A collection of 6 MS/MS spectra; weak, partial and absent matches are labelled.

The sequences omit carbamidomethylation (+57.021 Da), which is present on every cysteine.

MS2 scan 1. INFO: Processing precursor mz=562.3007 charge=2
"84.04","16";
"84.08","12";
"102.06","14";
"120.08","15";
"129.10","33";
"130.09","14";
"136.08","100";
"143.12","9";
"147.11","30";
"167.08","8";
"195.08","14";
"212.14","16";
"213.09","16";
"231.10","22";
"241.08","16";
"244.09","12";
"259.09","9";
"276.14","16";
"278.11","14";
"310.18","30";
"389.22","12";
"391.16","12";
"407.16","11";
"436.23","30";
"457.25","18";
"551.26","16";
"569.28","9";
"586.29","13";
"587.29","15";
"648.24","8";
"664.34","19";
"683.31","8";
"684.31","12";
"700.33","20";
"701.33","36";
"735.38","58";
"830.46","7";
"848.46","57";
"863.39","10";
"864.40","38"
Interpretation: M(ox)KLAIN(deam)GFGR
Est. probability: 99%
Other possibilities: none close
Precursor error: +1.1 ppm; Explained intensity: 30%; Precursor neutral mass: 1122.587 Da
Fragment matches:
- y4, 436.23
- y5, 551.26
- y6, 664.34
- y7, 735.38
- y8, 848.46
- b2, 276.14
- b3, 389.22
- b2-CH4SO, 212.14
- Imm-K-NH3, 84.08
- Imm-F, 120.08

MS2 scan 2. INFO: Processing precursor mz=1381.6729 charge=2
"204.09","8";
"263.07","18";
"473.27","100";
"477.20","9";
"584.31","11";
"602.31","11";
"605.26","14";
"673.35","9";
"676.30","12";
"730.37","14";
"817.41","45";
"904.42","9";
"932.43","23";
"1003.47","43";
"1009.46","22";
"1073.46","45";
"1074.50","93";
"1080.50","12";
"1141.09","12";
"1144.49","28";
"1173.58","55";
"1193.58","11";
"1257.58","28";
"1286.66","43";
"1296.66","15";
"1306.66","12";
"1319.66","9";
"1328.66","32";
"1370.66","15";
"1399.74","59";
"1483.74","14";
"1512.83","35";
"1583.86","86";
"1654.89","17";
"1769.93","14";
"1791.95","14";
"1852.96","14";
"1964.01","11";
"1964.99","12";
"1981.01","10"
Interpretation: (ac)-NM(ox)ITGAAQM(ox)DAAILLVAADSGAEPQTK at M+1
Est. probability: 90%
Other possibilities: none close
Explained intensity: 67%; Precursor neutral mass: 2761.331 Da (M+1 peak)
Fragment matches:
- y4, 473.27
- y5, 602.31
- y6, 673.35
- y7, 730.37
- y8, 817.41
- y9, 932.43
- y10, 1003.47
- y11, 1074.50
- y12, 1173.58
- y13, 1286.66
- y14, 1399.74
- y15, 1512.83
- y16, 1583.86
- y17, 1654.89
- y18, 1769.93
- y5-H2O, 584.31
- y19-CH4SO, 1852.96
- y20-CH4SO, 1981.01
- M(ox)D internal, 263.07

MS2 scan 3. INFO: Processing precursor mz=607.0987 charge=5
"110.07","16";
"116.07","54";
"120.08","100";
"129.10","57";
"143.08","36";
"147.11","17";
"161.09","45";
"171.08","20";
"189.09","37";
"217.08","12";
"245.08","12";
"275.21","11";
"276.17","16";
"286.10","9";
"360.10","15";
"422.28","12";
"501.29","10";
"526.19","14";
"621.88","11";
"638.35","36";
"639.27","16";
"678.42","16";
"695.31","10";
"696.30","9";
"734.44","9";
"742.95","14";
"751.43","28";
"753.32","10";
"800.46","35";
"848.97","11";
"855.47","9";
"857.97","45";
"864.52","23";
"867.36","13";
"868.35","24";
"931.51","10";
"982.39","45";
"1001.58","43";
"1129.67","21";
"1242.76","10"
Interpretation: STN(deam)GDTHLGGDNFDDEIIKHLISEFKK
Est. probability: 90%
Other possibilities: STNGDTHLGGDN(deam)FDDEIIKHLISEFKK (5%)
Precursor error: +0.0 ppm; Explained intensity: 73%; Precursor neutral mass: 3030.457 Da
Fragment matches (first sequence):
- y1, 147.11
- y2, 275.21
- y3, 422.28
- y5, 638.35
- y6, 751.43
- y7, 864.52
- y8, 1001.58
- y8²⁺, 501.29
- y9, 1129.67
- y10, 1242.76
- y10²⁺, 621.88
- y11²⁺, 678.42
- y12²⁺, 742.95
- y13²⁺, 800.46
- y14²⁺, 857.97
- y15²⁺, 931.51
- b2, 189.09
- y1-H2O, 129.10
- y14-H2O²⁺, 848.97
- b2-H2O, 171.08
- b3-H2O, 286.10
- a2, 161.09
- TN(deam) internal, 217.08
- DE internal, 245.08
- FK internal, 276.17
- DDE internal, 360.10
- Imm-H, 110.07
- Imm-F, 120.08

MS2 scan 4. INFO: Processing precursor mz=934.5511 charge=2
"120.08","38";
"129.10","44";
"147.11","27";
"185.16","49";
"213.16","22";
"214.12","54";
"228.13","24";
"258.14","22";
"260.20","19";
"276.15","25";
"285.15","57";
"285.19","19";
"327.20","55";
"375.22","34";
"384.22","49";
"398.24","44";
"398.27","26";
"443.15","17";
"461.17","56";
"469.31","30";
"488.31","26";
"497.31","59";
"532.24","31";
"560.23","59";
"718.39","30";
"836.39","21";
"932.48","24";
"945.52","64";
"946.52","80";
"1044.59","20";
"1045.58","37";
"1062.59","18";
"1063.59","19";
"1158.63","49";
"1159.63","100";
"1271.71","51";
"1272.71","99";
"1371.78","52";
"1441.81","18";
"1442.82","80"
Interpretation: LVGGVAVINVGAVTEVELK at M+1
Est. probability: 90%
Other possibilities: none close
Explained intensity: 72%; Precursor neutral mass: 1867.088 Da (M+1 peak)
Fragment matches:
- y1, 147.11
- y2, 260.20
- y4, 488.31
- y6, 718.39
- y9, 945.52
- y10, 1044.59
- y11, 1158.63
- y12, 1271.71
- y14, 1441.81
- b2, 213.16
- b4, 327.20
- b6, 497.31
- y1-H2O, 129.10
- a2, 185.16
- a6, 469.31
- VGG internal, 214.12
- GVA internal, 228.13
- GGVA internal, 285.15
- INVG internal, 384.22
- AVIN internal, 398.24
- y9 isotope, 946.52
- y10 isotope, 1045.58
- y11 isotope, 1159.63
- y12 isotope, 1272.71
- y14 isotope, 1442.82

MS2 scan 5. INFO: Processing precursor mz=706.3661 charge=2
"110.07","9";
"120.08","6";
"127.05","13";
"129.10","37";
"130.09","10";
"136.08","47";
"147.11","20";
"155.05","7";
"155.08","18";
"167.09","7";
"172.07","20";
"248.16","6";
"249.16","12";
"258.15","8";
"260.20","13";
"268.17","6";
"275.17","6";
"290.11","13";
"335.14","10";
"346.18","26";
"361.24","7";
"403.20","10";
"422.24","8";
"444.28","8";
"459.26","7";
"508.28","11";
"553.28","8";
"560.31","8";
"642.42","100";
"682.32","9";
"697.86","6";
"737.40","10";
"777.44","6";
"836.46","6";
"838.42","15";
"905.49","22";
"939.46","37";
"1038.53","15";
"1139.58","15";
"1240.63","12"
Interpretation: none found
Precursor neutral mass: 1410.718 Da

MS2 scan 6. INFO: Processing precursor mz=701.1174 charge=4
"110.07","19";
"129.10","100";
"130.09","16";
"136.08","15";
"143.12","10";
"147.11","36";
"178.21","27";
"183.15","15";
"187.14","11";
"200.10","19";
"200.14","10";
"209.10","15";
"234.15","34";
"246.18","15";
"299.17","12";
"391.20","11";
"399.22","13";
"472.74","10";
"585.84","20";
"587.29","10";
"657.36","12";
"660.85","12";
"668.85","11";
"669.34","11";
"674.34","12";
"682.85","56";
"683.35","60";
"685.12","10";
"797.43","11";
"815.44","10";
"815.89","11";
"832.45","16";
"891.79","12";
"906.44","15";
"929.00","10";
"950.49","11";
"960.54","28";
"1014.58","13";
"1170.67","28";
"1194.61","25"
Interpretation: not identified
Precursor neutral mass: 2800.440 Da

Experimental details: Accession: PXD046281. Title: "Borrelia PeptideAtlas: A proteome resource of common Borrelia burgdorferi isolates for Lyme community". organism=Borreliella burgdorferi.